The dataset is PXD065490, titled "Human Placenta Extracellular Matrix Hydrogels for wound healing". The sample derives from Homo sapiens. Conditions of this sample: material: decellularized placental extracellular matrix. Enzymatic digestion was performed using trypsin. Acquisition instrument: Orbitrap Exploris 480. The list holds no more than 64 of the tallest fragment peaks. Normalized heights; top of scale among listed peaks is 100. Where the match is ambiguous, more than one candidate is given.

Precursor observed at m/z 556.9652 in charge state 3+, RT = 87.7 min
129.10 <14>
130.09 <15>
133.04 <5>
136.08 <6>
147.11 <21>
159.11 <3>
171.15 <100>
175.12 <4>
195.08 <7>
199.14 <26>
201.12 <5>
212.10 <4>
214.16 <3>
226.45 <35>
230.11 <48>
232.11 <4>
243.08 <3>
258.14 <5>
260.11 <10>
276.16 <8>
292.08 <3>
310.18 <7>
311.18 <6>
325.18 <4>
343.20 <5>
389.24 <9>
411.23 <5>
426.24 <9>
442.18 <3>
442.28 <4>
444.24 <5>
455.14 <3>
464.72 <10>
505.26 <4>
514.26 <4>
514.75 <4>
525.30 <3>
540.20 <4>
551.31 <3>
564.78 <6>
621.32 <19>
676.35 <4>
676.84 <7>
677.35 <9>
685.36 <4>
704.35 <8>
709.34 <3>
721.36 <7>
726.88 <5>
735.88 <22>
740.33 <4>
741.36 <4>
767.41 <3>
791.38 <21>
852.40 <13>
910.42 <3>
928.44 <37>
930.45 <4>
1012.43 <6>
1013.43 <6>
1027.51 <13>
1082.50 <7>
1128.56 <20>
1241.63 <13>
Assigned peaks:
147.11 y1
276.16 y2
389.24 y3
704.35 y6
791.38 y7
928.44 y8
464.72 y8 2+
1027.51 y9
514.26 y9 2+
1128.56 y10
564.78 y10 2+
1241.63 y11
621.32 y11 2+
685.36 y12 2+
735.88 y13 2+
199.14 b2
129.10 y1-H2O
130.09 y1-NH3
258.14 y2-H2O
910.42 y8-H2O
505.26 y9-H2O 2+
676.35 y12-H2O 2+
676.84 y12-NH3 2+
726.88 y13-H2O 2+
411.23 b4-NH3
171.15 a2
201.12 int(VT)
212.10 int(TQ-H2O)
230.11 int(TQ)
343.20 int(TQI)
444.24 int(TQIT)
677.35 y12-NH3 2+ 13C
Top hit: VVTQITVHSAEDLEK
How sure: confident
Modifications: none | Molecular formula: C72H121N19O26 | Cleavages seen: 11 of 14 | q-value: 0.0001 | Source protein: Calpain-6 (CAPN6, Q9Y6Q1) | Protein positions: 516-530 | Measured neutral mass: 1667.874 Da | Order not fixed by the main ion series: A10-D12